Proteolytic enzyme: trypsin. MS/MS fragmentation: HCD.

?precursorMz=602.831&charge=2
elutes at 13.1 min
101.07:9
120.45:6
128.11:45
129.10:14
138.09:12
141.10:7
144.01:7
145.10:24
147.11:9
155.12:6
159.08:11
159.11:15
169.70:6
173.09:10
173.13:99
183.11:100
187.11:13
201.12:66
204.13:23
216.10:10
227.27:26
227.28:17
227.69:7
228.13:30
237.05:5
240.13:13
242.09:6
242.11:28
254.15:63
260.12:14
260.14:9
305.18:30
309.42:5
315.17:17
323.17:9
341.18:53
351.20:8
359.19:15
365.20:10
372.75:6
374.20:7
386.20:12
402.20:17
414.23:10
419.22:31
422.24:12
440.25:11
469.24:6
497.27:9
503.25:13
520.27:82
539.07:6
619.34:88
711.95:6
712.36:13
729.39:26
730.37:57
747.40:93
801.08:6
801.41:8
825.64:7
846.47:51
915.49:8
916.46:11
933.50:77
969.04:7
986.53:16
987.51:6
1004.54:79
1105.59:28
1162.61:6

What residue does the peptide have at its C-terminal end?
K (lysine).

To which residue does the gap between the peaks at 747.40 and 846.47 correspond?
A gap of 99.07 fits valine (V), residue mass 99.07.

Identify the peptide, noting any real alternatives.
VTASVQVTNTGK
Confidence: 99%

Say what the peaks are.
183.11 b2-H2O, 173.13 a2, 747.40 y7, 619.34 y6, 520.27 y5, 1004.54 y10, 933.50 y9, 201.12 b2, 254.15 b3-H2O, 730.37 y7-NH3, 341.18 b4-H2O, 846.47 y8, 419.22 y4, 228.13 internal-VQ, 305.18 y3, 242.11 internal-TAS-H2O, 1105.59 y11, 729.39 y7-H2O, 145.10 internal-TA-CO, 204.13 y2, 315.17 internal-SVQ, 402.20 y4-NH3, 986.53 y10-H2O, 359.19 b4, 129.10 y1-H2O, 260.12 internal-TAS, 503.25 y5-NH3, 187.11 y2-NH3, 386.20 internal-ASVQ, 159.08 internal-AS, 440.25 b5-H2O, 216.10 internal-TN, 173.09 internal-TA, 365.20 y7-H2O^2+, 414.23 internal-SVQV, 101.07 imm Q, 147.11 y1, 915.49 y9-H2O, 374.20 y7^2+, 987.51 y10-NH3